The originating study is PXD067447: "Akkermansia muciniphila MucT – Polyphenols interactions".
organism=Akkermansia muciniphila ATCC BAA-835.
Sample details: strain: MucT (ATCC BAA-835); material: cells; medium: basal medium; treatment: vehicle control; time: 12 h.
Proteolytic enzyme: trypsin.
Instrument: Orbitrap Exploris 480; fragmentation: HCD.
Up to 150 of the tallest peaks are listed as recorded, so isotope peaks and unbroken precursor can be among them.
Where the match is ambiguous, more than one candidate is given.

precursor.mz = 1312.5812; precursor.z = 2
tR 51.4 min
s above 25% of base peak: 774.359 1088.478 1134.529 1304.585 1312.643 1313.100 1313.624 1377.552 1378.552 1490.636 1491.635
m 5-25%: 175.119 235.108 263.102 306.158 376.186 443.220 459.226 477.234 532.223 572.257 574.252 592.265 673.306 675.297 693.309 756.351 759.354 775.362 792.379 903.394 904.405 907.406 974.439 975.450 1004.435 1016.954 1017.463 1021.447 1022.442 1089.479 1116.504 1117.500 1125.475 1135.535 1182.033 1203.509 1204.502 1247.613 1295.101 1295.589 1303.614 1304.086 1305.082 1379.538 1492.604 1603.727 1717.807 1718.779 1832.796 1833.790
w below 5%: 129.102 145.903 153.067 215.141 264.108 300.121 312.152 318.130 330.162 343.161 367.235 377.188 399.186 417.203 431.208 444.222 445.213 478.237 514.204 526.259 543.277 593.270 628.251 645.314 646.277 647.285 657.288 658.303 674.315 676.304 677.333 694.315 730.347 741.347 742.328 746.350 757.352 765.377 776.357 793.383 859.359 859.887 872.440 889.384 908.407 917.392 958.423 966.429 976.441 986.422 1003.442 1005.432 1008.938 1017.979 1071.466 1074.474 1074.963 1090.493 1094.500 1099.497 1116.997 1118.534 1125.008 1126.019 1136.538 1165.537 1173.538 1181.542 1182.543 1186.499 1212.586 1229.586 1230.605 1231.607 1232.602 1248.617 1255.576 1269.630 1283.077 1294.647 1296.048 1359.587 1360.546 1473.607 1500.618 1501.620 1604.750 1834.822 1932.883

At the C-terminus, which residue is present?
The residue is arginine (R).

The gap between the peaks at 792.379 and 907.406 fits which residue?
That is a gap of 115.027, so it matches aspartate (D) (residue mass 115.027).

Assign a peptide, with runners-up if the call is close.
DFLTDTVDNIIC[Propionamide]DNAETTEHMR [0.90]

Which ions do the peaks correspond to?
| m/z | ion |
|---|---|
| 1377.55 | y11 |
| 1490.64 | y12 |
| 1378.55 | y11+i |
| 1491.64 | y12+i |
| 774.36 | y6 |
| 1304.59 | parent-NH3(2+)+i |
| 1088.48 | y9 |
| 1134.53 | b10 |
| 1304.09 | parent-NH3(2+) |
| 263.10 | b2 |
| 443.22 | y3 |
| 1203.51 | y10 |
| 693.31 | b6 |
| 675.30 | b6-H2O |
| 1089.48 | y9+i |
| 376.19 | b3 |
| 903.39 | y7 |
| 673.31 | y5 |
| 974.44 | y8 |
| 477.23 | b4 |
| 1832.80 | y15 |
| 175.12 | y1 |
| 1135.54 | b10+i |
| 775.36 | y6+i |
| 1833.79 | y15+i |
| 1204.50 | y10+i |
| 792.38 | b7 |
| 235.11 | a2 |
| 1305.08 | parent-NH3(2+)+2i |
| 1017.46 | y17(2+)+i |
| 1021.45 | b9 |
| 306.16 | y2 |
| 1117.50 | b10-NH3 |
| 572.26 | y4 |
| 1116.50 | b10-H2O |
| 574.25 | b5-H2O |
| 1016.95 | y17(2+) |
| 459.23 | b4-H2O |
| 1004.44 | b9-NH3 |
| 1603.73 | y13 |
| 592.27 | b5 |
| 1247.61 | b11 |
| 975.45 | y8+i |
| 904.41 | y7+i |
| 1022.44 | b9+i |
| 907.41 | b8 |
| 756.35 | y6-H2O |
| 1003.44 | b9-H2O |
| 676.30 | b6-H2O+i |
| 444.22 | y3+i |
| 1125.01 | y19(2+) |
| 694.32 | b6+i |
| 1071.47 | y9-NH3 |
| 1074.47 | y18(2+) |
| 908.41 | b8+i |
| 1230.61 | b11-NH3 |
| 318.13 | internal TDT |
| 300.12 | internal TDT-H2O |
| 793.38 | b7+i |
| 674.32 | y5+i |
| 1181.54 | y20(2+) |
| 757.35 | y6-H2O+i |
| 1473.61 | y12-NH3 |
| 478.24 | b4+i |
| 889.38 | b8-H2O |
| 264.11 | b2+i |
| 1229.59 | b11-H2O |
| 1248.62 | b11+i |
| 1360.55 | y11-NH3 |
| 377.19 | b3+i |
| 966.43 | y16(2+) |
| 593.27 | b5+i |
| 1005.43 | b9-NH3+i |
| 343.16 | internal DNI |
| 1186.50 | y10-NH3 |
| 1231.61 | b11-NH3+i |
| 1136.54 | b10+2i |
| 215.14 | internal LT |